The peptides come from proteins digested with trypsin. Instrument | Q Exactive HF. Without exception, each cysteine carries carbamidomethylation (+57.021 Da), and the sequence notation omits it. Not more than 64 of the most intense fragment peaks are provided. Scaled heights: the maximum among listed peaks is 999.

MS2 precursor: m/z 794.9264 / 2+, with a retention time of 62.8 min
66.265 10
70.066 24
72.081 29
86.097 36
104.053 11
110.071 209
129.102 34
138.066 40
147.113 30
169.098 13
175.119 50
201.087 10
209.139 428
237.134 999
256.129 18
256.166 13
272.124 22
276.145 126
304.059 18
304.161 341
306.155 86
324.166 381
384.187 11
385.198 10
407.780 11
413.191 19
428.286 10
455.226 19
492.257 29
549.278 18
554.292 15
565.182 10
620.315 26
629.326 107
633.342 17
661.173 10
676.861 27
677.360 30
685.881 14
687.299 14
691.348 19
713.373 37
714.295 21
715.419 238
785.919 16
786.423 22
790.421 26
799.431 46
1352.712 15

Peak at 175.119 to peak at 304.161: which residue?
Here the gap is 129.042, a match for glutamate (E) with its residue mass of 129.043.

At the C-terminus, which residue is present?
Arginine, R.

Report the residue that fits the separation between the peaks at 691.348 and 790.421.
Gap: 99.073 | Match: valine (V) | Residue mass: 99.068

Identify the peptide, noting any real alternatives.
HVSPAGAAVGLPLDER (firm, 99%)

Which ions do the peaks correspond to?
70.066 imm. P | 72.081 imm. V | 86.097 imm. L/I | 110.071 imm. H | 169.098 internal PA | 175.119 y1 | 209.139 a2 | 237.134 b2 | 256.129 internal SPA | 304.161 y2 | 306.155 b3-H2O | 324.166 b3 | 492.257 b5 | 549.278 b6 | 620.315 b7 | 629.326 y5 | 633.342 y13(2+) | 676.861 y14(2+) | 677.360 y14(2+) iso1 | 691.348 b8 | 785.919 p-H2O(2+) | 786.423 p-H2O(2+) iso1 | 790.421 b9 | 799.431 y7 | 1352.712 y14

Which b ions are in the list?
b2, b3, b5, b6, b7, b8 and b9.

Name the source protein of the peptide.
Bifunctional purine biosynthesis protein ADE16 (ADE16, J9VJP1), residues 279 to 294.

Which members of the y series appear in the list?
y1, y2, y5, y7, y13 and y14.